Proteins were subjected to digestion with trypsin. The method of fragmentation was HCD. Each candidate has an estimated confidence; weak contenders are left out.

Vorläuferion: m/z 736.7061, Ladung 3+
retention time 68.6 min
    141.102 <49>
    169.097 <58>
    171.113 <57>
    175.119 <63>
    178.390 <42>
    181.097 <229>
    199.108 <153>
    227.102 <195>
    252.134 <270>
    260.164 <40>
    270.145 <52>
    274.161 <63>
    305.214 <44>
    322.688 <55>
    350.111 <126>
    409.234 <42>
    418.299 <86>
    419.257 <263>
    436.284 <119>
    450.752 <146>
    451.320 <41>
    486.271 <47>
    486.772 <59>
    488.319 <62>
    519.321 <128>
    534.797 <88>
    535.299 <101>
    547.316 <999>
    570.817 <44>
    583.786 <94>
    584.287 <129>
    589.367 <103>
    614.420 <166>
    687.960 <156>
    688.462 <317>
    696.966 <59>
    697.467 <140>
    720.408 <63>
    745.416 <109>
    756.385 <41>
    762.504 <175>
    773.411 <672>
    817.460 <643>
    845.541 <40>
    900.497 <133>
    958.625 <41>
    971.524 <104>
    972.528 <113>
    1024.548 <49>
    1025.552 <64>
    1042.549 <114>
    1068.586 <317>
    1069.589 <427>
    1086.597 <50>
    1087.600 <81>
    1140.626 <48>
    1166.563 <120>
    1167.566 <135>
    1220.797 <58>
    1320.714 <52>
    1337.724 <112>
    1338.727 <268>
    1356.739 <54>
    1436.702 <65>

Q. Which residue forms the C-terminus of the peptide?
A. That is arginine (R).

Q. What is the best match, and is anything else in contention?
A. [TMTpro]-NQPEPTAPAT[Phospho]PMTSLLR, 99%

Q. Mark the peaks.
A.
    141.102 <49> [internal AP-CO]
    169.097 <58> [internal AP]
    171.113 <57> [internal PT-CO]
    175.119 <63> [y1]
    178.390 <42> [n/a]
    181.097 <229> [internal PT-H2O]
    199.108 <153> [internal PT]
    227.102 <195> [internal PE]
    252.134 <270> [internal PTA-H2O]
    260.164 <40> [n/a]
    270.145 <52> [internal PTA]
    274.161 <63> [n/a]
    305.214 <44> [cleaved tag]
    322.688 <55> [n/a]
    350.111 <126> [internal PAT[Phospho]]
    409.234 <42> [y7^2]
    418.299 <86> [n/a]
    419.257 <263> [b1]
    436.284 <119> [n/a]
    450.752 <146> [y8-H3PO4^2]
    451.320 <41> [n/a]
    486.271 <47> [y9-H3PO4^2]
    486.772 <59> [n/a]
    488.319 <62> [y4]
    519.321 <128> [a2]
    534.797 <88> [y10-H3PO4^2]
    535.299 <101> [y10-H3PO4^2 13C]
    547.316 <999> [b2]
    570.817 <44> [n/a]
    583.786 <94> [y10^2]
    584.287 <129> [y10^2 13C]
    589.367 <103> [y5]
    614.420 <166> [n/a]
    687.960 <156> [n/a]
    688.462 <317> [n/a]
    696.966 <59> [n/a]
    697.467 <140> [n/a]
    720.408 <63> [y6]
    745.416 <109> [a4]
    756.385 <41> [b4-NH3]
    762.504 <175> [n/a]
    773.411 <672> [b4]
    817.460 <643> [y7]
    845.541 <40> [n/a]
    900.497 <133> [y8-H3PO4]
    958.625 <41> [n/a]
    971.524 <104> [n/a]
    972.528 <113> [n/a]
    1024.548 <49> [b7-H2O]
    1025.552 <64> [n/a]
    1042.549 <114> [b7]
    1068.586 <317> [y10-H3PO4]
    1069.589 <427> [n/a]
    1086.597 <50> [n/a]
    1087.600 <81> [n/a]
    1140.626 <48> [n/a]
    1166.563 <120> [y10]
    1167.566 <135> [y10 13C]
    1220.797 <58> [n/a]
    1320.714 <52> [n/a]
    1337.724 <112> [y13-H3PO4]
    1338.727 <268> [n/a]
    1356.739 <54> [n/a]
    1436.702 <65> [n/a]

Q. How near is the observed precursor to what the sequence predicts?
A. The m/z should be 736.7067 in theory, so the error is -0.8 ppm.